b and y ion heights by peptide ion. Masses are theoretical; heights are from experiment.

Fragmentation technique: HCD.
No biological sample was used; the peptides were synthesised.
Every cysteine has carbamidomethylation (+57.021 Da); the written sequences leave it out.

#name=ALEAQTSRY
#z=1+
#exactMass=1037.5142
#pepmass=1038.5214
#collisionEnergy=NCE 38
(185.128 95) "b2"
(314.171 100) "b3"
(338.182 10) "y2"
(385.208 49) "b4"
(425.214 16) "y3"
(513.267 12) "b5"
(526.262 11) "y4"
(614.314 7) "b6"
(654.321 5) "y5"
(725.358 61) "y6"
(857.448 25) "b8"

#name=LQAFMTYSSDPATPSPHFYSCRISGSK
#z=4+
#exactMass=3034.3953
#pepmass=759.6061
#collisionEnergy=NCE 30
(147.113 10) "y1"
(242.150 42) "b2"
(313.187 25) "b3"
(460.255 7) "b4"
(541.596 5) "y14+++"
(575.279 8) "y15+++"
(591.296 8) "b5"
(602.793 2) "y10++"
(631.309 19) "y17+++"
(671.322 6) "y11++"
(692.344 9) "b6"
(719.848 30) "y12++"
(763.364 10) "y13++"
(811.891 98) "y14++"
(855.407 8) "b7"
(862.415 45) "y15++"
(894.446 8) "y8"
(897.933 13) "y16++"
(942.439 6) "b8"
(946.460 100) "y17++"
(1003.973 7) "y18++"
(1047.489 10) "y19++"
(1057.510 9) "y9"
(1091.005 13) "y20++"
(1144.498 5) "b10"
(1172.537 6) "y21++"
(1204.578 8) "y10"
(1438.690 6) "y12"
(1622.774 2) "y14"

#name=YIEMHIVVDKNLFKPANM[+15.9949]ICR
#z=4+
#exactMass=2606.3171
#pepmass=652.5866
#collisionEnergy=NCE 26
(175.119 7) "y1"
(277.155 30) "b2"
(406.197 7) "b3"
(439.205 13) "y7++"
(443.728 3) "b7++"
(460.569 4) "y11+++"
(503.267 6) "y12+++"
(541.610 6) "y13+++"
(574.632 4) "y14+++"
(576.786 11) "y9++"
(607.655 6) "y15+++"
(614.823 4) "b10++"
(633.328 11) "y10++"
(645.350 8) "y16+++"
(671.845 3) "b11++"
(674.297 4) "b5"
(690.350 28) "y11++"
(691.036 27) "y17+++"
(728.387 6) "b12++"
(734.716 25) "y18+++"
(754.397 6) "y12++"
(777.731 100) "y19+++"
(801.921 3) "b13++"
(811.911 7) "y13++"
(815.425 17) "y20+++"
(861.445 7) "y14++"
(865.969 4) "b14++"
(877.402 21) "y7"
(886.449 7) "b7"
(910.979 11) "y15++"
(967.521 4) "y16++"
(985.518 6) "b8"
(1100.544 7) "b9"

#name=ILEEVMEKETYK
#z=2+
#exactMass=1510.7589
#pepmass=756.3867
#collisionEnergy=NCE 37
(147.113 52) "y1"
(227.175 100) "b2"
(310.176 25) "y2"
(356.218 28) "b3"
(411.224 34) "y3"
(464.726 9) "y7++"
(485.261 20) "b4"
(514.260 6) "y8++"
(540.266 46) "y4"
(584.329 4) "b5"
(643.303 7) "y10++"
(668.361 51) "y5"
(699.845 7) "y11++"
(797.404 43) "y6"
(928.444 81) "y7"
(1027.513 36) "y8"
(1156.555 28) "y9"
(1285.598 43) "y10"
(1398.682 5) "y11"

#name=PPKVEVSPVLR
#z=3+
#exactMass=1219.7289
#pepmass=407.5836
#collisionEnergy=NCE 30
(175.119 17) "y1"
(195.113 2) "b2"
(242.666 40) "y4++"
(276.163 2) "b5++"
(286.182 6) "y5++"
(288.203 17) "y2"
(323.208 5) "b3"
(325.697 3) "b6++"
(369.213 3) "b7++"
(387.271 25) "y3"
(417.740 2) "b8++"
(422.276 3) "b4"
(484.324 100) "y4"
(513.819 3) "y9++"
(551.319 14) "b5"
(562.345 7) "y10++"
(571.356 31) "y5"
(650.387 7) "b6"
(670.425 7) "y6"
(737.419 6) "b7"
(799.467 6) "y7"
(898.536 10) "y8"

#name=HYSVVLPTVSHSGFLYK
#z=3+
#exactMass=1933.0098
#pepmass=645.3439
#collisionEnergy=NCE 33
(147.113 38) "y1"
(293.653 2) "b5++"
(301.130 100) "b2"
(310.176 29) "y2"
(388.162 12) "b3"
(398.721 2) "b7++"
(423.260 6) "y3"
(426.224 13) "y7++"
(449.245 12) "b8++"
(469.740 17) "y8++"
(487.230 27) "b4"
(519.274 9) "y9++"
(569.798 6) "y10++"
(586.298 67) "b5"
(610.825 4) "b11++"
(618.325 56) "y11++"
(627.350 17) "y5"
(654.341 6) "b12++"
(674.867 14) "y12++"
(682.852 8) "b13++"
(699.382 66) "b6"
(714.382 31) "y6"
(724.401 5) "y13++"
(756.386 19) "b14++"
(812.928 10) "b15++"
(817.451 9) "y15++"
(851.441 26) "y7"
(897.483 9) "b8"
(898.983 2) "y16++"
(938.473 42) "y8"
(996.551 3) "b9"
(1037.542 17) "y9"
(1083.583 4) "b10"
(1138.589 13) "y10"
(1235.642 57) "y11"
(1348.726 6) "y12"
(1447.794 2) "y13"

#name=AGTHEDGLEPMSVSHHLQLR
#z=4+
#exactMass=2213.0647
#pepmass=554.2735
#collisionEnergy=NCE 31
(175.119 7) "y1"
(288.203 3) "y2"
(333.706 11) "y5++"
(367.172 4) "b4"
(391.177 2) "b8++"
(402.235 7) "y6++"
(416.262 9) "y3"
(435.568 49) "y11+++"
(445.751 15) "y7++"
(455.699 3) "b9++"
(495.286 8) "y8++"
(496.215 6) "b5"
(504.225 2) "b10++"
(529.346 18) "y4"
(538.802 61) "y9++"
(604.322 41) "y10++"
(652.848 100) "y11++"
(666.405 24) "y5"
(668.263 31) "b7"
(717.370 3) "y12++"
(781.348 47) "b8"
(803.464 10) "y6"
(890.495 17) "y7"
(910.390 23) "b9"
(989.564 4) "y8"
(1076.596 8) "y9"
(1207.636 1) "y10"